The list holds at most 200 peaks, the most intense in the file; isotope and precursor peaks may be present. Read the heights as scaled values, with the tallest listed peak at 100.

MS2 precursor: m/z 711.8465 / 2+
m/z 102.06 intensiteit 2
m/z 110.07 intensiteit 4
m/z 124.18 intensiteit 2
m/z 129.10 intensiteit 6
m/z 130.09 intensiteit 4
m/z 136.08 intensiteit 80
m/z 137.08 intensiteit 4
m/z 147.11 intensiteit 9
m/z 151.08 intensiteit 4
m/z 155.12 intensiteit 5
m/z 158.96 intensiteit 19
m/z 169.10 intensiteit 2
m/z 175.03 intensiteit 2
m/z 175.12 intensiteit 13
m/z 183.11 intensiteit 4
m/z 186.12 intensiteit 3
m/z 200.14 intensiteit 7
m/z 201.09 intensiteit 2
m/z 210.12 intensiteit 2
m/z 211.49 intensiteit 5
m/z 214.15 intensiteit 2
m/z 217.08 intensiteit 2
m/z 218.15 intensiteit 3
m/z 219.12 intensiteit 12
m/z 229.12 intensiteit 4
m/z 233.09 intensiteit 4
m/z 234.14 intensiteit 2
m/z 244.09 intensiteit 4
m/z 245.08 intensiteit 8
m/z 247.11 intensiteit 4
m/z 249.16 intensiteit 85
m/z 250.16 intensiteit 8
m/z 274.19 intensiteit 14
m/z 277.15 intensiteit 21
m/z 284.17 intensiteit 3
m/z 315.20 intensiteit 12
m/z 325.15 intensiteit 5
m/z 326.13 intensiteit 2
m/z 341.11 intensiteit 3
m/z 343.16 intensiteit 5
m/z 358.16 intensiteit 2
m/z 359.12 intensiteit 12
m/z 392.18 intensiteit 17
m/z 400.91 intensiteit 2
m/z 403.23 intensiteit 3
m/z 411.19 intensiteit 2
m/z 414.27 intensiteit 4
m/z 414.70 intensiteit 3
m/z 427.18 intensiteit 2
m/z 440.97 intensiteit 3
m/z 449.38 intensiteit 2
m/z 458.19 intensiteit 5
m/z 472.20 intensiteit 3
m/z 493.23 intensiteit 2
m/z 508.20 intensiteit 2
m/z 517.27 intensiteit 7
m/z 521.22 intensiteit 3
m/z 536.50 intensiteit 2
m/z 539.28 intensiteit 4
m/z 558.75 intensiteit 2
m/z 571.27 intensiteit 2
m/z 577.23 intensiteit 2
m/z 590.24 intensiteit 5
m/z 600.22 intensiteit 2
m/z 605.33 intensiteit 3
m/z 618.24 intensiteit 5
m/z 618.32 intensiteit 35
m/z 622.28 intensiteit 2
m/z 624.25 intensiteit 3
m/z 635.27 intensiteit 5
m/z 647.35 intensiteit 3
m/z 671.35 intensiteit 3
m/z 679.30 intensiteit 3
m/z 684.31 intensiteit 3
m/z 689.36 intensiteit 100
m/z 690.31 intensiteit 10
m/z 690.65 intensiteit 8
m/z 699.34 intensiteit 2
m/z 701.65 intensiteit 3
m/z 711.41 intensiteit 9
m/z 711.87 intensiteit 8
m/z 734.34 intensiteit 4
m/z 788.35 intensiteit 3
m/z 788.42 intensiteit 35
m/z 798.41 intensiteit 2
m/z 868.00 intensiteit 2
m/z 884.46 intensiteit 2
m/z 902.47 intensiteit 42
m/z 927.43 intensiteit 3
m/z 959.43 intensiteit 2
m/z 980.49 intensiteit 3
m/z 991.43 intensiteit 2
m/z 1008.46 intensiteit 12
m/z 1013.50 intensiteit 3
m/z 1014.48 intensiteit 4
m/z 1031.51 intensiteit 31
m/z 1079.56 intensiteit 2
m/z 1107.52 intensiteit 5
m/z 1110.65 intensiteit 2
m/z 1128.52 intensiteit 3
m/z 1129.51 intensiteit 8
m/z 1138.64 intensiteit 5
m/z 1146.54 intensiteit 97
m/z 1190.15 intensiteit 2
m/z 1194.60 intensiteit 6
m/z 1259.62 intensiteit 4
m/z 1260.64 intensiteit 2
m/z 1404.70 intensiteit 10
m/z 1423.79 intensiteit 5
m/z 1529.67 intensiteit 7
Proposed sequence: YLDENVATNEVR [almost certain]
Modifications: none
Mass error: -0.2 ppm
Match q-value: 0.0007
Protein match: Peptide/opine/nickel ABC uptake transporter, substrate-binding protein (NCAV_0776, A0A2K5AQR5)
Protein positions: 54-65
Precursor neutral mass: 1421.678 Da
Specificity: one end was not made by the enzyme
Labelled peaks: 102.06 is immonium E, 136.08 is immonium Y, 137.08 is immonium Y 13C, 175.12 is y1, 217.08 is int. DE-CO, 229.12 is int. LD, 244.09 is int. EN, 245.08 is int. DE, 249.16 is a2, 250.16 is a2 13C, 274.19 is y2, 277.15 is b2, 325.15 is int. ENV-H2O, 341.11 is int. DEN-H2O, 343.16 is int. ENV, 358.16 is int. LDE, 359.12 is int. DEN, 392.18 is b3, 403.23 is y3, 458.19 is int. DENV, 472.20 is int. LDEN, 493.23 is a4, 517.27 is y4, 521.22 is b4, 618.24 is b5-NH3, 618.32 is y5, 635.27 is b5, 671.35 is y6-H2O, 689.36 is y6, 734.34 is b6, 788.35 is b7-NH3, 788.42 is y7, 884.46 is y8-H2O, 902.47 is y8, 1013.50 is y9-H2O, 1014.48 is y9-NH3, 1031.51 is y9, 1128.52 is y10-H2O, 1129.51 is y10-NH3, 1146.54 is y10, 1259.62 is y11

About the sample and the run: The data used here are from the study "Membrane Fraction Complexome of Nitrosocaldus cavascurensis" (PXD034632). The sample originates from Candidatus Nitrosocaldus cavascurensis. The study investigates the subunit composition of the archaeal ammonia monooxygenase (AMO) complex using blue-native PAGE complexome profiling of membrane protein complexes. This dataset covers the thermophilic ammonia-oxidizing archaeon Nitrosocaldus cavascurensis, grown as a bioreactor batch culture; selected gel bands from one membrane preparation were analysed by mass spectrometry. Proteolytic enzyme: trypsin. Analysis was carried out on Q Exactive HF. Note that fragments of known charge are reported as if singly charged.